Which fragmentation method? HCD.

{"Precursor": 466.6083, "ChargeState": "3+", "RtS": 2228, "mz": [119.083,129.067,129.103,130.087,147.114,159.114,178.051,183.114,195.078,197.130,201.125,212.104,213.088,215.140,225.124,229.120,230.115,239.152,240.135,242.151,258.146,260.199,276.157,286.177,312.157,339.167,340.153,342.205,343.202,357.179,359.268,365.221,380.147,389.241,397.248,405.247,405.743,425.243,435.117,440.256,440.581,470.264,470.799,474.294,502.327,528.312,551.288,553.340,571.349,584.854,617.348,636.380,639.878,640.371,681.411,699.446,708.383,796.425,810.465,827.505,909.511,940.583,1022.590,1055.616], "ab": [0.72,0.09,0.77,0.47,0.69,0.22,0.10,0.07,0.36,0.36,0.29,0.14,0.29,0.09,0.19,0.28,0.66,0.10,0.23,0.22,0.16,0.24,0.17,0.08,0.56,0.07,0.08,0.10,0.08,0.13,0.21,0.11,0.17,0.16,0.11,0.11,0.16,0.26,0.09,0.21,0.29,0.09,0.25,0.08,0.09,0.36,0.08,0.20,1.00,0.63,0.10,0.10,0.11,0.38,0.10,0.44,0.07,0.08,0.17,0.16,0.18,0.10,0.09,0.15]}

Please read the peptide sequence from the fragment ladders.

Precursor (3+) at m/z 466.6083: neutral mass 1396.803 Da.

The y-ion series, read from the C-terminus, with a start of 19.018 (water plus a proton):
y1 147.114: +128.096 = K
y2 260.199: +113.085 = L/I
y3 359.268: +99.069 = V
y4 474.294: +115.026 = D
y5 571.349: +97.055 = P
y6 699.446: +128.097 = K
y7 827.505: +128.059 = Q
y8 940.583: +113.078 = L/I
y9 1055.616: +115.033 = D
Last y ion to MH+: 342.19 = a gap that fits R + W (order open)

With a proton (1.007) as the starting point, the b ladder from the N-terminus reads:
b2 230.115: +229.108 = a gap that fits Q + T (order open)
b3 343.202: +113.087 = L/I

These steps get as far as <gap 229.108>LDLQKPDVLK, leaving the gaps open. Any L could be I.

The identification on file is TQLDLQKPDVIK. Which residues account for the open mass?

229.108 = TQ (calculated 229.106)
The peptide's calculated mass is 1396.793 Da.

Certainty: 0.99
Assignments:
y1	147.114
y2	260.199
y3	359.268
y4	474.294
y5	571.349
y5++	286.177
y6	699.446
y7	827.505
y8	940.583
y8++	470.799
y9	1055.616
y9++	528.312
y10++	584.854
b2	230.115
b3	343.202
y1-H2O	129.103
y1-NH3	130.087
y5-H2O	553.340
y7-H2O++	405.247
y7-NH3++	405.743
y11-H2O++	639.878
y11-NH3++	640.371
b2-H2O	212.104
b2-NH3	213.088
b11-H2O++	617.348
int(LD-CO)	201.125
int(LD)	229.120
int(QL)	242.151
int(PDV)	312.157
int(LDL)	342.205
int(QLD)	357.179
int(PDVI)	425.243
int(KPDV)	440.256
int(QLDL)	470.264